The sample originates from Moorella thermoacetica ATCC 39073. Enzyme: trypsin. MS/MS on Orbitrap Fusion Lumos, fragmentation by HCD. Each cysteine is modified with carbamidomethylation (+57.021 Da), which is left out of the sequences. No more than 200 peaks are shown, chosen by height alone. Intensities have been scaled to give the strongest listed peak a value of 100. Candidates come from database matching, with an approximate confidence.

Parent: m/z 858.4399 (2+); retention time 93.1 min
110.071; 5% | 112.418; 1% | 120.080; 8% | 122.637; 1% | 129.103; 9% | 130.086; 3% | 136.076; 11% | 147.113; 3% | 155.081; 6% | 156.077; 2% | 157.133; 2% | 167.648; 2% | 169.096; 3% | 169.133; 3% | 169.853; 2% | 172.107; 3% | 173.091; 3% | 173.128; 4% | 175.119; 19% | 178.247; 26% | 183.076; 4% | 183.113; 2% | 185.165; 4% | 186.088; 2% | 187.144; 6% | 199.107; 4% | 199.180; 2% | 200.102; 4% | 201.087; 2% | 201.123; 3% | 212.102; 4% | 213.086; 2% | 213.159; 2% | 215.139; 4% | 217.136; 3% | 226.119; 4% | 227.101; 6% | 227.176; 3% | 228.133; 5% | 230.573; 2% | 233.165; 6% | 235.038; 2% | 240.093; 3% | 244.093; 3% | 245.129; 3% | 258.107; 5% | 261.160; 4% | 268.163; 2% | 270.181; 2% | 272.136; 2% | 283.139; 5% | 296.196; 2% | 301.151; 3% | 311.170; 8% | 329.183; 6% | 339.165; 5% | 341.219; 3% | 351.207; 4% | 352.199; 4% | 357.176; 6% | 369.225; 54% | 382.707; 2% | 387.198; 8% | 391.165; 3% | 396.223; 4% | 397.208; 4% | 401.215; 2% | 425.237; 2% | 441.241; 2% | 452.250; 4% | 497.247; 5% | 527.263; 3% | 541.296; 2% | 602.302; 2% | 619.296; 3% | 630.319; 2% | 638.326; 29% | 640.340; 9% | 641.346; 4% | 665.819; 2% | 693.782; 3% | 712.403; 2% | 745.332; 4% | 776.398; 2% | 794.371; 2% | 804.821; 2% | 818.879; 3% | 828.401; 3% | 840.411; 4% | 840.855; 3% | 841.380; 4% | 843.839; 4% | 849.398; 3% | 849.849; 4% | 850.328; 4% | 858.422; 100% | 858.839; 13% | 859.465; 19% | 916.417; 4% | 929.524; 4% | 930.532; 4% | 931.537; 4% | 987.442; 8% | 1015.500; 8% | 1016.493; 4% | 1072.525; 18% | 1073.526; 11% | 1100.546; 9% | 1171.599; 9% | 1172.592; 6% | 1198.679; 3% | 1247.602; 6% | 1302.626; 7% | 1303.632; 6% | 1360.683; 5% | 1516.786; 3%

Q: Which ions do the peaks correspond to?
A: y1 (175.119) | y10 (1072.525) | y10 13C (1073.526) | y11 (1171.599) | y6 (640.340) | y9 (1015.500) | y3 (387.198) | imm(F) (120.080) | y12 (1302.626) | y12 13C (1303.632) | b3-H2O (283.139) | b2-NH3 (183.076) | b2 (200.102) | b4-NH3 (397.208) | y6 13C (641.346) | b4-H2O (396.223) | y14 (1516.786) | b3 (301.151) | a2 (172.107) | b5-H2O (527.263) | y2-H2O (272.136) | VGPF internal (401.215)

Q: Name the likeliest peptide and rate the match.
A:
1. QATIMVGPFMPGVPDR 0.90
Likely co-fragmented peptide: EAGVLFIAYDPGDPPR, charge 2, m/z 858.94; its peaks: b2 (201.087) | b3 (258.107) | b4 (357.176) | y3 (369.225) | y6 (638.326) | y8 (916.417) | y11 (1247.602) | y12 (1360.683)